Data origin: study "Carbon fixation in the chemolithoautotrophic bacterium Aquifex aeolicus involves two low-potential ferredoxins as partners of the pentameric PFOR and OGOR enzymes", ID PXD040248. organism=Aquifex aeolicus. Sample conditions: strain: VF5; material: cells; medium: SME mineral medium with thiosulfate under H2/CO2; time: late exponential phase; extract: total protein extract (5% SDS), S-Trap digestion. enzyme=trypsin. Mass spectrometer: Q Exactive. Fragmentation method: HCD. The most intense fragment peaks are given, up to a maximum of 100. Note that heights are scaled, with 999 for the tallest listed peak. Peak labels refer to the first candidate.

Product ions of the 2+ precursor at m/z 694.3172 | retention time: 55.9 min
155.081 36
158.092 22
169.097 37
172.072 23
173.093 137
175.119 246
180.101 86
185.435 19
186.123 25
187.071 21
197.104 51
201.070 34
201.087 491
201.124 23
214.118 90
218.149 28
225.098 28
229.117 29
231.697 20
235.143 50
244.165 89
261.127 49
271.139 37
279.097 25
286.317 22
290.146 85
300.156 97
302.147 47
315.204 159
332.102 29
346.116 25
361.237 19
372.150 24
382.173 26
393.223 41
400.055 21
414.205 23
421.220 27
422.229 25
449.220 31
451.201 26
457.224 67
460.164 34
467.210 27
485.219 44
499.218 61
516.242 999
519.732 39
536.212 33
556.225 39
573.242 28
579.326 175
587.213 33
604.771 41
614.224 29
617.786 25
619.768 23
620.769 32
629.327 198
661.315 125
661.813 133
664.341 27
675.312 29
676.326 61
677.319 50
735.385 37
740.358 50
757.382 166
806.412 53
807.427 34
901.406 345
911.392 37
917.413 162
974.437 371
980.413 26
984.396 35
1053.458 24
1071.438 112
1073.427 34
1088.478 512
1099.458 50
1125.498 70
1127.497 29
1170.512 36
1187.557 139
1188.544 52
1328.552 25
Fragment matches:
158.092: y1-NH3
172.072: internal-NG
173.093: a2
175.119: y1
186.123: internal-VN-CO
201.087: b2
201.124: internal-EV-CO
214.118: internal-VN
229.117: internal-EV
271.139: internal-VNG
290.146: y2
300.156: b3
332.102: internal-NGC(cam)
346.116: internal-GC(cam)Q
460.164: internal-NGC(cam)Q
499.218: y4-NH3
516.242: y4
614.224: b6-NH3
629.327: y5
740.358: y6-NH3
757.382: y6
917.413: y7
974.437: y8
1088.478: y9
1170.512: y10-NH3
1187.557: y10
Ranked matches:
1) AEVNGC(cam)QLPEDR (confidence 99%)
Modified residues: carbamidomethylation on C6; Matched intensity: 57%; Bond coverage: 9 of 11; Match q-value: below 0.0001; Protein: Glycine cleavage system H protein 5 (gcvH5, O66720); Residues: 2-13; Protein's organism: Aquifex aeolicus